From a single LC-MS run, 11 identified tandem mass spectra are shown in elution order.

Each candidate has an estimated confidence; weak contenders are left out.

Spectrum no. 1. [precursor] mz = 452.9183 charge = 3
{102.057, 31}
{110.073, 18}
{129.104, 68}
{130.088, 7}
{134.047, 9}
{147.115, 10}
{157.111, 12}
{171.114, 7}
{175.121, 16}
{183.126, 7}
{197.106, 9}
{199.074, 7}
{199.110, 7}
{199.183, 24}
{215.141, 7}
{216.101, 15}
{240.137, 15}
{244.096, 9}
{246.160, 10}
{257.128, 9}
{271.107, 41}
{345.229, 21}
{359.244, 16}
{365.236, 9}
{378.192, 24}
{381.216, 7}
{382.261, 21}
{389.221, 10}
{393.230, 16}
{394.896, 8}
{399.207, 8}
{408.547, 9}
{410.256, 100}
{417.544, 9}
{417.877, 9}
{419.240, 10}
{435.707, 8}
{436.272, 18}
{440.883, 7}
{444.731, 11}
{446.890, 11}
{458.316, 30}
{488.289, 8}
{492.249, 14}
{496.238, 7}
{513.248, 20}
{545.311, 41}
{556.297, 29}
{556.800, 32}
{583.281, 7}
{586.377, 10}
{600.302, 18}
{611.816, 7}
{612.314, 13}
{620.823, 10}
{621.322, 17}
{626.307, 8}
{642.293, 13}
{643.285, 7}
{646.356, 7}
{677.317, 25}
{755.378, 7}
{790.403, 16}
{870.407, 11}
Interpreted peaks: y1+ 175.12 | y2+ 246.16 | y3+ 345.23 | y4+ 458.32 | y5+ 586.38 | b2+ 199.11 | b10++ 556.30 | y1-H2O+ 157.11 | a2+ 171.11 | b10++ iso1 556.80
Proposed sequence: TPNKDNTQLVAR
Confidence: 90%
Mass error: +12.8 ppm; Intensity explained: 17%
Looks chimeric with: NEKIDLENKHD/3 at m/z 452.23, with y1+ 134.05 | b2+ 244.10 | y2+ 271.11 | y3+ 399.21 | y4+ 513.25 | y5+ 642.29 | y6+ 755.38 | y7+ 870.41

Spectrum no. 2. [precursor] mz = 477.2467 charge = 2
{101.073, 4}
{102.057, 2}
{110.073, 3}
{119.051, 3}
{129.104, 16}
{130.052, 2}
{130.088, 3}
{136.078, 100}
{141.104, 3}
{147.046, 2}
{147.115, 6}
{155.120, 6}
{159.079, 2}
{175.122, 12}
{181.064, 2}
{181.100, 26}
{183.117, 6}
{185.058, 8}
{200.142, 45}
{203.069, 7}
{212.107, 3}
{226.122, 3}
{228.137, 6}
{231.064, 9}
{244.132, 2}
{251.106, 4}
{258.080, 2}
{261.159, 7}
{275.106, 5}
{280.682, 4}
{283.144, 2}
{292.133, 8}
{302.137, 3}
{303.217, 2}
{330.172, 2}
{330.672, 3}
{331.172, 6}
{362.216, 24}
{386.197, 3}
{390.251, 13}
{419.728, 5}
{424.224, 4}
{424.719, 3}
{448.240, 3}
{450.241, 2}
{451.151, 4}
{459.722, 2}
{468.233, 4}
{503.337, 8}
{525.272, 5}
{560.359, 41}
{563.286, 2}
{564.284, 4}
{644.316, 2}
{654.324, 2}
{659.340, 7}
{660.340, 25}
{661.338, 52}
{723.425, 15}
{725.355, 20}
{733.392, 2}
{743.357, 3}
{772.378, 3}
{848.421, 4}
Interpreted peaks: y1+ 175.12 | y2+ 303.22 | y3+ 390.25 | y4+ 503.34 | y5+ 560.36 | y5++ 280.68 | y6+ 723.43 | y6++ 362.22 | y7++ 419.73 | b2+ 231.06 | b4+ 451.15 | a2+ 203.07 | immonium Y 136.08
Proposed sequence: DDYGLSKR
Confidence: 99%
Mass error: +18.3 ppm; Intensity explained: 41%

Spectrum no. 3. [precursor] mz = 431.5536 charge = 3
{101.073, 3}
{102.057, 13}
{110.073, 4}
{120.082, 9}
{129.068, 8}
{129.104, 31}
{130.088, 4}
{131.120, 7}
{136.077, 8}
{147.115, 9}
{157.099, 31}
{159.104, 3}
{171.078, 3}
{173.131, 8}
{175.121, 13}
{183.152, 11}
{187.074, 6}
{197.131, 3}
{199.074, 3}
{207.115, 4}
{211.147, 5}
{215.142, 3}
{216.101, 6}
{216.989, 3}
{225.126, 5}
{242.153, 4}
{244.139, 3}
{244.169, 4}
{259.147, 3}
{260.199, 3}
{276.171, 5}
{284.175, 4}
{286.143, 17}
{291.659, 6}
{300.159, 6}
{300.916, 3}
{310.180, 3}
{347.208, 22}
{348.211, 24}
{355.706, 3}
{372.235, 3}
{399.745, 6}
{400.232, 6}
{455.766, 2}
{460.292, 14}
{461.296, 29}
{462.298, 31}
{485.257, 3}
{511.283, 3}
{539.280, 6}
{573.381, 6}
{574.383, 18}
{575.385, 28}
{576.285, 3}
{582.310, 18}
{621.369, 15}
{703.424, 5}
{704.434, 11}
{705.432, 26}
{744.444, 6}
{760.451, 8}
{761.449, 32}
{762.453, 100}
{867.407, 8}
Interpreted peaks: y1+ 147.12 | y2+ 284.18 | y3++ 207.12 | y4+ 576.29 | y6+ 867.41 | y8++ 539.28 | b2+ 216.10 | y1-H2O+ 129.10 | y1-NH3+ 130.09 | b2-NH3+ 199.07 | immonium Q 101.07 | immonium E 102.06 | immonium H 110.07 | immonium Y 136.08
Proposed sequence: TNPLYQYEHK
Confidence: 90%
Mass error: +14.9 ppm; Intensity explained: 15%

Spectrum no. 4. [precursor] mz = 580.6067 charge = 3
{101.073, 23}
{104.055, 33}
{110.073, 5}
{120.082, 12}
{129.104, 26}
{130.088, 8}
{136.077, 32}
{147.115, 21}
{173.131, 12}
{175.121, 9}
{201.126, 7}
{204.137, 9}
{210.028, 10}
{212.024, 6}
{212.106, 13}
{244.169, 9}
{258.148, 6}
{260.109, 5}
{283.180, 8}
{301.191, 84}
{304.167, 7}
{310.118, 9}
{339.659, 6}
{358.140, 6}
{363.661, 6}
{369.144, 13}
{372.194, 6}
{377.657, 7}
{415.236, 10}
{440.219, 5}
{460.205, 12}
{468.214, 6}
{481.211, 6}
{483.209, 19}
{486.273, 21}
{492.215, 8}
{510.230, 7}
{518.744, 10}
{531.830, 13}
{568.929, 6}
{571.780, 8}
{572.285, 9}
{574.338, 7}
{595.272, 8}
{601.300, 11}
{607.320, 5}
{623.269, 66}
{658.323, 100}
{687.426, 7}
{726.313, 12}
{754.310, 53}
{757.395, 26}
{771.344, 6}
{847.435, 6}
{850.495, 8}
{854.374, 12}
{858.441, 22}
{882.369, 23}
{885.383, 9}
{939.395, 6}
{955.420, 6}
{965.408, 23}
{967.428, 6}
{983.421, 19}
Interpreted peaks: y1+ 147.12 | y2+ 204.14 | y3+ 301.19 | y4+ 415.24 | y5+ 486.27 | y6+ 601.30 | y7+ 658.32 | y8+ 757.40 | y9+ 858.44 | b4+ 460.21 | b5+ 623.27 | b6+ 754.31 | b6++ 377.66 | b7+ 882.37 | b8+ 983.42 | b8++ 492.22 | y1-H2O+ 129.10 | y1-NH3+ 130.09 | y3-H2O+ 283.18 | b6-NH3++ 369.14 | b8-H2O+ 965.41 | b8-H2O++ 483.21 | a5+ 595.27 | a6+ 726.31 | a7+ 854.37 | a8+ 955.42 | int TV-CO 173.13 | int TV 201.13 | int NP 212.11 | int TVG 258.15 | int MQ 260.11 | int GDAN 358.14 | immonium Q 101.07 | immonium M 104.06 | immonium Y 136.08
Proposed sequence: DRGMYMQTVGDANPGK
Confidence: 99%
Mass error: +12.4 ppm; Intensity explained: 78%

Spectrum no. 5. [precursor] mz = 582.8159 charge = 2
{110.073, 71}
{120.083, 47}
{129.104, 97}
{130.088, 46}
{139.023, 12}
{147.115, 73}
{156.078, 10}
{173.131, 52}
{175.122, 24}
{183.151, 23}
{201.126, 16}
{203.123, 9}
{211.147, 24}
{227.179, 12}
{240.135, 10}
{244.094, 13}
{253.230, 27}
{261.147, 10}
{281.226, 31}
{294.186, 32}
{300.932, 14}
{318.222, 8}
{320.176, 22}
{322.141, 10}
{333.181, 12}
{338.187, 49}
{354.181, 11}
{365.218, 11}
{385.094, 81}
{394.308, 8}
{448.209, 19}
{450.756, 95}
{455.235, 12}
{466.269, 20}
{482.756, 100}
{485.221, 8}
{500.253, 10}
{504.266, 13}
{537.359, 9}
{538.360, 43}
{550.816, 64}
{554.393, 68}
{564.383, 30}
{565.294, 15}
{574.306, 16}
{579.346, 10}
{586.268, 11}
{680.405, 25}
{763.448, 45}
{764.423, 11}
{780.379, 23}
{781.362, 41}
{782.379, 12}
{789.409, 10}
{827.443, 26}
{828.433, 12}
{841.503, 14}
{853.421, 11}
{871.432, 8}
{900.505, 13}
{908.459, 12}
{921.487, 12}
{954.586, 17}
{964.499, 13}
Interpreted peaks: y1+ 147.12 | y2+ 294.19 | y3+ 365.22 | y4+ 466.27 | y5+ 579.35 | y6+ 680.41 | y7+ 827.44 | y8+ 964.50 | y8++ 482.76 | b2+ 201.13 | b3+ 338.19 | b4+ 485.22 | b5+ 586.27 | b8+ 871.43 | y1-H2O+ 129.10 | y1-NH3+ 130.09 | y8-CH4SO+ 900.51 | y8-CH4SO++ 450.76 | b3-H2O+ 320.18 | b7-H2O+ 782.38 | b8-H2O+ 853.42 | a2+ 173.13 | precursor-CH4SO++ 550.82 | precursor-NH3++ 574.31 | immonium H 110.07 | immonium F 120.08
Proposed sequence: SLHM[Oxidation]TITAFK
Confidence: 99%
Mass error: +14.0 ppm; Intensity explained: 55%

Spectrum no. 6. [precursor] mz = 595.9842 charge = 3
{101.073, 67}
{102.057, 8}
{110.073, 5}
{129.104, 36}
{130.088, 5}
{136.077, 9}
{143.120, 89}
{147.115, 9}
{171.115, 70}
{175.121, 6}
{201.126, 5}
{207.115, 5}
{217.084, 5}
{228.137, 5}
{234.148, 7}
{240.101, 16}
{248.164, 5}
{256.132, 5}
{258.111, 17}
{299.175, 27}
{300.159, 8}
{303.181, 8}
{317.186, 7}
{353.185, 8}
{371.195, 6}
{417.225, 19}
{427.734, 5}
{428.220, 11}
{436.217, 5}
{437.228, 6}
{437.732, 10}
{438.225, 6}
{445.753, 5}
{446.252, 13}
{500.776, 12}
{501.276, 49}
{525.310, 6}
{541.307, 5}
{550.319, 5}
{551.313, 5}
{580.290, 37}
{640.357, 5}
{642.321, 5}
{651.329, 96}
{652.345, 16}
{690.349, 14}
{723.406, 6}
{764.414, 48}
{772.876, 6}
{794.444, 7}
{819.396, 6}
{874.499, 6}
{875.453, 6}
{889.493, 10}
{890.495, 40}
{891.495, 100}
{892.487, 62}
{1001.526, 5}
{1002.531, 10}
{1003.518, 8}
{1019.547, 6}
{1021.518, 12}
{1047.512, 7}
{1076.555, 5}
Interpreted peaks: y1+ 147.12 | y2+ 248.16 | y7+ 690.35 | y8+ 819.40 | y10+ 1047.51 | y12++ 642.32 | y14++ 772.88 | b5+ 640.36 | b7++ 427.73 | y1-H2O+ 129.10 | y1-NH3+ 130.09 | immonium E 102.06 | immonium H 110.07
Proposed sequence: LKFNHVDLEGGDNVTK
Confidence: 90%
Mass error: +14.0 ppm; Intensity explained: 10%
Looks chimeric with: GLEQIAYNQR/2 at m/z 596.32, with b2+ 171.12 | y1+ 175.12 | b3+ 300.16 | y2+ 303.18 | y3+ 417.23 | b4+ 428.22 | b5+ 541.31 | y4+ 580.29 | y5+ 651.33 | y6+ 764.41 | y8+ 1021.52

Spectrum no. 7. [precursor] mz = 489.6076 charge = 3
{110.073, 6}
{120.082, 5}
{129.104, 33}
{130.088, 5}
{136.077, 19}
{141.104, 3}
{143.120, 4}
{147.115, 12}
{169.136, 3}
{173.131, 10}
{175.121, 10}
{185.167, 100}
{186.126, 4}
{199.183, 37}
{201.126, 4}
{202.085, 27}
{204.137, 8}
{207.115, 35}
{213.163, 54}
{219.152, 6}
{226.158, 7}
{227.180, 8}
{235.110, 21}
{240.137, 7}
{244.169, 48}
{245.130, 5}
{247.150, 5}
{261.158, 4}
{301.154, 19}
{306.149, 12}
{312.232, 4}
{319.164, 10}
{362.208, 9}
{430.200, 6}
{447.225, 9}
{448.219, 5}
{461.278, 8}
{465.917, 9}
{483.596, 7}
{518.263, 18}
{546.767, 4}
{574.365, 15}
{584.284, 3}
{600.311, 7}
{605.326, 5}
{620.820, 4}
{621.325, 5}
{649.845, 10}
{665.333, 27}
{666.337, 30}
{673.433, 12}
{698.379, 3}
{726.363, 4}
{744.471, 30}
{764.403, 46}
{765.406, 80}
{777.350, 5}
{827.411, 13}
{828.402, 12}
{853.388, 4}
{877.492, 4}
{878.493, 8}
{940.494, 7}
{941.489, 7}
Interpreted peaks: y1+ 147.12 | y2+ 204.14 | y4+ 447.23 | y5+ 584.28 | y7+ 726.36 | y8+ 827.41 | y9+ 940.49 | y12++ 620.82 | b2+ 227.18 | y1-H2O+ 129.10 | y1-NH3+ 130.09 | y2-H2O+ 186.13 | y4-NH3+ 430.20 | y6-H2O++ 319.16 | a2+ 199.18 | immonium H 110.07 | y12++ iso1 621.33 | y9+ iso1 941.49
Proposed sequence: LISNVITAAHNEGK
Confidence: 90%
Mass error: +8.2 ppm; Intensity explained: 19%
Looks chimeric with: VIVFAQGDK/2 at m/z 488.78, with b2+ 213.16 | b3+ 312.23 | y5+ 518.26 | y6+ 665.33 | y7+ 764.40 | y8+ 877.49

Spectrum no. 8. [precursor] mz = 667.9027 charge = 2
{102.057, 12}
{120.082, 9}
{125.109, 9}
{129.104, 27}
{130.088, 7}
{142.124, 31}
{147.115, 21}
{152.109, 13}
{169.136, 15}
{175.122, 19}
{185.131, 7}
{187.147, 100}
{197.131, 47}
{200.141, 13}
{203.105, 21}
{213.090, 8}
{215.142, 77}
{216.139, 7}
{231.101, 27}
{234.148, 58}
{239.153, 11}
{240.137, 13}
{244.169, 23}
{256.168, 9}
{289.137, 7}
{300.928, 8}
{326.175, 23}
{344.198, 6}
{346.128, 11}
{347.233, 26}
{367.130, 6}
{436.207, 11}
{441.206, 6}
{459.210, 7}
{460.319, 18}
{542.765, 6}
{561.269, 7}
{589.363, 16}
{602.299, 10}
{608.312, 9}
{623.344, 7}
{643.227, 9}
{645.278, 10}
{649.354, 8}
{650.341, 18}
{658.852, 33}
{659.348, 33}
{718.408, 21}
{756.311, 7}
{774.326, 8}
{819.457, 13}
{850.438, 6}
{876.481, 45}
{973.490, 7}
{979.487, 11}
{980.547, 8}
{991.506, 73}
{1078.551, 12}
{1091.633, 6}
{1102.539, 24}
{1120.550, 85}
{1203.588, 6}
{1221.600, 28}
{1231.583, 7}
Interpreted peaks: y1+ 147.12 | y2+ 244.17 | b2+ 185.13 | b3+ 256.17 | b11+ 1091.63 | y1-H2O+ 129.10 | y1-NH3+ 130.09
Proposed sequence: IAAVNTHASLLPK
Confidence: 90%
Mass error: +14.3 ppm; Intensity explained: 8%
Looks chimeric with: LTEDGTEELISK/2 at m/z 667.85, with b2+ 215.14 | y2+ 234.15 | y3+ 347.23 | y4+ 460.32 | y5+ 589.36 | y6+ 718.41 | y7+ 819.46 | y8+ 876.48 | y9+ 991.51 | y10+ 1120.55 | y11+ 1221.60

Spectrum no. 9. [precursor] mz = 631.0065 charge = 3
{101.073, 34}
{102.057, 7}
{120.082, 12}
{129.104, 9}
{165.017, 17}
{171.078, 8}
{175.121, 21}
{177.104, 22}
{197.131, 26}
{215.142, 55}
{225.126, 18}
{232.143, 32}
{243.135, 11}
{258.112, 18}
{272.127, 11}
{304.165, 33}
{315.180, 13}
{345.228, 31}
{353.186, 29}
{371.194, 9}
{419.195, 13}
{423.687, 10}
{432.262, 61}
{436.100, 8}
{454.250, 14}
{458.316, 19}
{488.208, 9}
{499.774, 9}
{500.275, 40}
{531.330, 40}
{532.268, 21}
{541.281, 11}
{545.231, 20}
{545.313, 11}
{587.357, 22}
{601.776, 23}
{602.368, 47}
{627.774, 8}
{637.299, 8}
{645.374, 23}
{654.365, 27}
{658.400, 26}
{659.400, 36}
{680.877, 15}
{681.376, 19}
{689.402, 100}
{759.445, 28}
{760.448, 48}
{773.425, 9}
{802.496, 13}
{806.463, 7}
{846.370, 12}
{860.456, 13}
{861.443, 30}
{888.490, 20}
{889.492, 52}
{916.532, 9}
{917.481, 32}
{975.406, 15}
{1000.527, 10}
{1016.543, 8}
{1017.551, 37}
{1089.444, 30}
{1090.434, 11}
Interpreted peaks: y1+ 175.12 | y2+ 304.17 | y3+ 419.20 | y6+ 773.43 | y7+ 860.46 | y8+ 917.48 | b8+ 861.44 | immonium Q 101.07 | immonium E 102.06
Proposed sequence: KIDTTTSNLGSQLIDER
Confidence: 90%
Mass error: +14.9 ppm; Intensity explained: 13%
Looks chimeric with: EIQETAEILGR/2 at m/z 629.84, with y2+ 232.14 | b2+ 243.14 | y3+ 345.23 | b3+ 371.19 | y4+ 458.32 | y5+ 587.36 | y6+ 658.40 | y7+ 759.45 | y8+ 888.49

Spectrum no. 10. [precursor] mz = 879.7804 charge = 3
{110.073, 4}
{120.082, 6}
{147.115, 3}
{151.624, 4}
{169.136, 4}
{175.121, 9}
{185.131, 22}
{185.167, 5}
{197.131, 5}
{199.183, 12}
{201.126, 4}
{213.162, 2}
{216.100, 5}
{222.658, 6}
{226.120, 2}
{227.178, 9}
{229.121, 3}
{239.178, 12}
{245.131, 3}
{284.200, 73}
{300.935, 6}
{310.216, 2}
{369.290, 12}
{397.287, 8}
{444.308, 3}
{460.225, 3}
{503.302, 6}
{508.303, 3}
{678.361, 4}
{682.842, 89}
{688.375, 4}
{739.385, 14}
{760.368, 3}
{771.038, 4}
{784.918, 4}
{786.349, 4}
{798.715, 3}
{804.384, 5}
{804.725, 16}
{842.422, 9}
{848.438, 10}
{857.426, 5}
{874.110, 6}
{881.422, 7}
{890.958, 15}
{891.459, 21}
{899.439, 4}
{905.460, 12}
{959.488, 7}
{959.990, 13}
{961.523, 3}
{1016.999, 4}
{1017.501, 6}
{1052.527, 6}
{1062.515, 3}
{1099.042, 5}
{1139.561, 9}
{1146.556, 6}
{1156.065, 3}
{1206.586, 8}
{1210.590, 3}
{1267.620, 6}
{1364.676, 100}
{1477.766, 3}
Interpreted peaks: y1+ 175.12 | y3+ 444.31 | y3++ 222.66 | y8++ 503.30 | y13++ 784.92 | y15++ 890.96 | y16++ 959.49 | y17++ 1017.00 | b2+ 227.18 | b7+ 857.43 | y19-H2O++ 1146.56 | b3-H2O+ 310.22 | a2+ 199.18 | precursor-NH3+++ 874.11 | immonium H 110.07 | immonium F 120.08 | y15++ iso1 891.46 | y16++ iso1 959.99 | y17++ iso1 1017.50
Proposed sequence: ILTNYDHPDAFETDLFVSDLRR
Confidence: 90%
Mass error: +12.2 ppm; Intensity explained: 22%

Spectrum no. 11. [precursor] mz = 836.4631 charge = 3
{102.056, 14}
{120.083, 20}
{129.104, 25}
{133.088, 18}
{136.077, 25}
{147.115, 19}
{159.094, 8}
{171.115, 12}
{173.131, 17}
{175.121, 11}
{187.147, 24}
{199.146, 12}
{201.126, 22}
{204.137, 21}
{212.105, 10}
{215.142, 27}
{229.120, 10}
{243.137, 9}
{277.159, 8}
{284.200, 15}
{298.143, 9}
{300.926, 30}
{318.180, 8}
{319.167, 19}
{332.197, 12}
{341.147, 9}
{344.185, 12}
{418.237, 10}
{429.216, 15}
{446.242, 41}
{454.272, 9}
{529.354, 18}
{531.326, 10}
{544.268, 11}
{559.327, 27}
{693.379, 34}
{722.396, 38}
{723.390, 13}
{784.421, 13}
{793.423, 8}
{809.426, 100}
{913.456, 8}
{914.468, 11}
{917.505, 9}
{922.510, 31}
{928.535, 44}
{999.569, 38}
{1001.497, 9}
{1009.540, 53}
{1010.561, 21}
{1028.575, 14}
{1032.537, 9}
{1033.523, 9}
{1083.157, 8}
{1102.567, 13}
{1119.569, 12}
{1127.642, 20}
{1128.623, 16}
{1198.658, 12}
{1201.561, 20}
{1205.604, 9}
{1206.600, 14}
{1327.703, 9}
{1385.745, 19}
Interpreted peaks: y1+ 147.12 | y2+ 204.14 | y3+ 332.20 | y4+ 446.24 | y5+ 559.33 | y6+ 722.40 | y7+ 809.43 | y8+ 922.51 | y9+ 1009.54 | b2+ 171.12 | b3+ 284.20 | b12+ 1385.75 | b12++ 693.38 | y1-H2O+ 129.10 | y4-NH3+ 429.22 | b5-H2O+ 454.27 | int IS-CO 173.13 | int IS 201.13 | int DL 229.12 | int EL 243.14 | int YL 277.16 | immonium E 102.06 | immonium Y 136.08 | immonium W 159.09
Proposed sequence: LGISTIKWELEDLSLSYLNQGK
Confidence: 99%
Mass error: +14.2 ppm; Intensity explained: 49%
Looks chimeric with: TLEEAQAGDNIGALLR/2 at m/z 835.95, with y1+ 175.12 | b2+ 215.14 | b3+ 344.19 | y5+ 529.35 | b5+ 544.27 | y9+ 928.54 | y10+ 999.57 | y13+ 1327.70

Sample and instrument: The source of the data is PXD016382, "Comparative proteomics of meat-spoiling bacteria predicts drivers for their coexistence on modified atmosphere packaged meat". Experimental condition: material: bacterial cells; medium: meat simulation medium; time: exponential growth phase. Peptides were produced with trypsin as the protease. The mass spectrometer used was Q Exactive HF-X, with HCD as the fragmentation method.